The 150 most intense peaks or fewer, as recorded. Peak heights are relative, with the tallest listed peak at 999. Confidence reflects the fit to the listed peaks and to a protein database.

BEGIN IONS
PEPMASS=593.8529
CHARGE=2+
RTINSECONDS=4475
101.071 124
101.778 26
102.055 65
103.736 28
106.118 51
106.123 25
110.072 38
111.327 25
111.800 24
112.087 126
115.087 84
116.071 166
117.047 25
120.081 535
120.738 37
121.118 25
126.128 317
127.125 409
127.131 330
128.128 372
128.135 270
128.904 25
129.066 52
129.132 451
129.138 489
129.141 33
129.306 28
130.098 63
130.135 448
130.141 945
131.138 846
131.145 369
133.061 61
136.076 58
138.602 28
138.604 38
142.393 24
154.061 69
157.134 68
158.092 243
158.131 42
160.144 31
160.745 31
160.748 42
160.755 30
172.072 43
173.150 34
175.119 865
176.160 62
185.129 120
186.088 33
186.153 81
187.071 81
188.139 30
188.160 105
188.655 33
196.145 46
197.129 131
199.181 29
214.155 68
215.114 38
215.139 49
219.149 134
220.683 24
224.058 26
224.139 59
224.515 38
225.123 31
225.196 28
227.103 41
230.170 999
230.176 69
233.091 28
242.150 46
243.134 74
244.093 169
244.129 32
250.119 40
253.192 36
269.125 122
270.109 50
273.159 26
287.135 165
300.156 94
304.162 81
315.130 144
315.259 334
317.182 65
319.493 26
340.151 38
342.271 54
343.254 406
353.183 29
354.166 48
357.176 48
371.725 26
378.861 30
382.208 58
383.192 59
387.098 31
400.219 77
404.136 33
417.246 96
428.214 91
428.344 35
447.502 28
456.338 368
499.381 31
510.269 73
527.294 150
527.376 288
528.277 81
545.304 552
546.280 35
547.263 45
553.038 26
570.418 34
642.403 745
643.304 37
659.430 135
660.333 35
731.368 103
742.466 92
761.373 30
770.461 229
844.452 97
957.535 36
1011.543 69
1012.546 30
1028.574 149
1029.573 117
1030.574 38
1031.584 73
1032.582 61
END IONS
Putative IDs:
1) [TMT6plex]-LLADQLER (confidence 99%)
PTMs: a TMT 6/10/11-plex tag on the N-terminus
Elemental formula: C49[13C]4H92N13[15N]O16
Precursor error: -0.7 ppm
Bond coverage: 7 of 7
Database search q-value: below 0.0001
Neutral mass: 1185.691 Da
Order not shown by the fragments: none
What each peak is:
  101.071 imm. Q
  102.055 imm. E
  112.087 imm. R-NH3
  126.128 reporter ion
  127.125 reporter ion
  127.131 reporter ion
  128.128 reporter ion
  128.135 reporter ion
  129.132 reporter ion
  129.138 reporter ion
  129.141 reporter ion
  130.135 reporter ion
  130.141 reporter ion
  131.138 reporter ion
  131.145 reporter ion
  157.134 int LA-CO
  158.092 y1-NH3
  175.119 y1
  185.129 int LA
  187.071 int AD
  214.155 int QL-CO
  215.139 int LE-CO
  225.123 int LE-H2O
  230.170 intact tag
  242.150 int QL
  243.134 int LE
  244.093 int DQ
  273.159 y4++
  287.135 y2-NH3
  300.156 int LAD
  304.162 y2
  315.130 int ADQ
  315.259 a1
  343.254 b1
  357.176 int DQL
  400.219 y3-NH3
  417.246 y3
  428.214 int LADQ
  428.344 a2
  456.338 b2
  499.381 a3
  527.294 y4-H2O
  527.376 b3
  528.277 y4-NH3
  545.304 y4
  642.403 b4
  643.304 y5-NH3
  660.333 y5
  731.368 y6
  742.466 a5
  770.461 b5
  844.452 y7

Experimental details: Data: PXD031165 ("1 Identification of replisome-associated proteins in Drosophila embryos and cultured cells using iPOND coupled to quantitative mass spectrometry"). Source species: Drosophila melanogaster. The sample: material: whole embryos; time: 3-5 h after egg laying (post-MZT); extract: iPOND streptavidin pull-down of EdU-labelled nascent chromatin; multiplexed conditions: EdU pulse and thymidine chase replicates. The protease used was trypsin. The fragmentation method was HCD.